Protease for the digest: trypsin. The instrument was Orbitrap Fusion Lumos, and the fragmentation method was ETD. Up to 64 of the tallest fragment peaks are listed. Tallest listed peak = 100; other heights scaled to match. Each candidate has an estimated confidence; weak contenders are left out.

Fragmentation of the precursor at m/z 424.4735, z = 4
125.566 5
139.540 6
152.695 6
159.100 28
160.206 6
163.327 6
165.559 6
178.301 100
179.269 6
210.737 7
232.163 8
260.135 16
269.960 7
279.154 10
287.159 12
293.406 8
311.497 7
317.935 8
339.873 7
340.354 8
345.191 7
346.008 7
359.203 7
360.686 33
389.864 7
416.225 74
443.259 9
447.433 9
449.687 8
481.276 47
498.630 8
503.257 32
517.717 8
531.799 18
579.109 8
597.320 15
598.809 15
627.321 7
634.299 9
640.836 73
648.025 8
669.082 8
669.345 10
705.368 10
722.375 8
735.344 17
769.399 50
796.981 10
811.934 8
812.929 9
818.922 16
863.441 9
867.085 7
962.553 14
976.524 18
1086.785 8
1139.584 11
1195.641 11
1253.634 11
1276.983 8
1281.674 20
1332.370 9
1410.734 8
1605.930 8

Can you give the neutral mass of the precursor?
Result 1693.865 Da; calc: (m/z − 1.00728) × 4.

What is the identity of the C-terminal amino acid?
It is arginine (R).

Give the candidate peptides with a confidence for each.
{"GGAGVGSMTKIYGGRQR": 0.99}

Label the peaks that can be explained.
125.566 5 ?
139.540 6 ?
152.695 6 ?
159.100 28 z1
160.206 6 ?
163.327 6 ?
165.559 6 ?
178.301 100 ?
179.269 6 ?
210.737 7 ?
232.163 8 ?
260.135 16 c4
269.960 7 ?
279.154 10 z5^2
287.159 12 z2
293.406 8 ?
311.497 7 ?
317.935 8 ?
339.873 7 ?
340.354 8 ?
345.191 7 ?
346.008 7 ?
359.203 7 c5
360.686 33 z6^2
389.864 7 ?
416.225 74 c6
443.259 9 z3
447.433 9 ?
449.687 8 ?
481.276 47 z8^2
498.630 8 ?
503.257 32 c7
517.717 8 ?
531.799 18 z9^2
579.109 8 ?
597.320 15 z10^2
598.809 15 c13^2
627.321 7 c14^2
634.299 9 c8
640.836 73 z11^2
648.025 8 ?
669.082 8 ?
669.345 10 z12^2
705.368 10 c15^2
722.375 8 ?
735.344 17 c9
769.399 50 c16^2
796.981 10 ?
811.934 8 ?
812.929 9 ?
818.922 16 ?
863.441 9 c10
867.085 7 ?
962.553 14 z8+1
976.524 18 c11
1086.785 8 ?
1139.584 11 c12
1195.641 11 ?
1253.634 11 c14
1276.983 8 ?
1281.674 20 z11+1
1332.370 9 ?
1410.734 8 ?
1605.930 8 ?

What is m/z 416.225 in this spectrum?
The ion observed at m/z 416.225 is c6. It represents the first 6 residues (GGAGVG), charge 1+.